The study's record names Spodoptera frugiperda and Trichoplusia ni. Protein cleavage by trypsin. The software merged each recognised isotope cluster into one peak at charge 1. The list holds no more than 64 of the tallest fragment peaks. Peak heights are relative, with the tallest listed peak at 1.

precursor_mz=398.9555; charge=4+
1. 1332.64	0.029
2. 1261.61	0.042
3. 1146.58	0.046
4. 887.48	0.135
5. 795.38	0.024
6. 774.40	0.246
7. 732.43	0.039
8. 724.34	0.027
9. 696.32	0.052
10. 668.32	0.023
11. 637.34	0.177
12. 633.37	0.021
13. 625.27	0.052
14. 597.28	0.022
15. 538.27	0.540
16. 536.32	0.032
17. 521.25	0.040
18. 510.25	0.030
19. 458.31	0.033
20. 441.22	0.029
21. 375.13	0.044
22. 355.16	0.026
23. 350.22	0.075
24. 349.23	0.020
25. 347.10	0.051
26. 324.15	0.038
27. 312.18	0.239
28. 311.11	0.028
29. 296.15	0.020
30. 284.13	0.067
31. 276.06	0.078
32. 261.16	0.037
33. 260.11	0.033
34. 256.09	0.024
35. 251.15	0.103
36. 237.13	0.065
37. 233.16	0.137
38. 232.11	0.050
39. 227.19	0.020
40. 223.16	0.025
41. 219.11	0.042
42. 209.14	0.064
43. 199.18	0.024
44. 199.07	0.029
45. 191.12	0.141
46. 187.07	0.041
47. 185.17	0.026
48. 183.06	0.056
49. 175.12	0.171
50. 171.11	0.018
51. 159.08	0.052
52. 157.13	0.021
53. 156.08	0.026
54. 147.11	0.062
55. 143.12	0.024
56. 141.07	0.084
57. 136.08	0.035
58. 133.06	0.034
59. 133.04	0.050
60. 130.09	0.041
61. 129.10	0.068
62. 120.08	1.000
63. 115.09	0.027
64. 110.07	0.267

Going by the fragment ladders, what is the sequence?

The precursor's neutral mass is 1591.793 Da, given m/z 398.9555 and charge 4+.

Starting from water plus a proton (19.018), the y series reads from the C-terminus:
y1 175.12: +156.10 = R
y2 312.18: +137.06 = H
y3 441.22: +129.04 = E
y4 538.27: +97.05 = P
y5 637.34: +99.07 = V
y6 774.40: +137.06 = H
y7 887.48: +113.08 = L/I
y9 1146.58: +259.10 = a mass that would fit C(+57.02) + V, or M + Q
y10 1261.61: +115.03 = D
y11 1332.64: +71.03 = A
Mass difference, last y ion to MH+: 260.16 = a mass that would fit F + L/I

Sequence with mass gaps: [260.16]AD[259.10]LHVPEHR. Any L could be I.

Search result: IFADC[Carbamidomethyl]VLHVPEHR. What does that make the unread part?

260.16 Da is IF, whose residues add up to 260.152.
259.10 Da is C[Carbamidomethyl]V, whose residues add up to 259.099.
The peptide's calculated mass is 1591.793 Da.

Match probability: 0.99
Ions assigned:
y1+	175.12
y2+	312.18
y3+	441.22
y4+	538.27
y5+	637.34
y6+	774.40
y7+	887.48
y9+	1146.58
y10+	1261.61
y11+	1332.64
b2+	261.16
y4-NH3+	521.25
a2+	233.16
internal AD-CO	159.08
internal AD	187.07
internal FA-CO	191.12
internal HV-CO	209.14
internal FA	219.11
internal LH-CO	223.16
internal C[Carbamidomethyl]V-CO	232.11
internal HV	237.13
internal LH	251.15
internal C[Carbamidomethyl]V	260.11
internal DC[Carbamidomethyl]	276.06
internal ADC[Carbamidomethyl]	347.10
internal VLH	350.22
internal DC[Carbamidomethyl]V	375.13
internal C[Carbamidomethyl]VLH	510.25
immonium H	110.07
immonium F	120.08
immonium C(cam)	133.04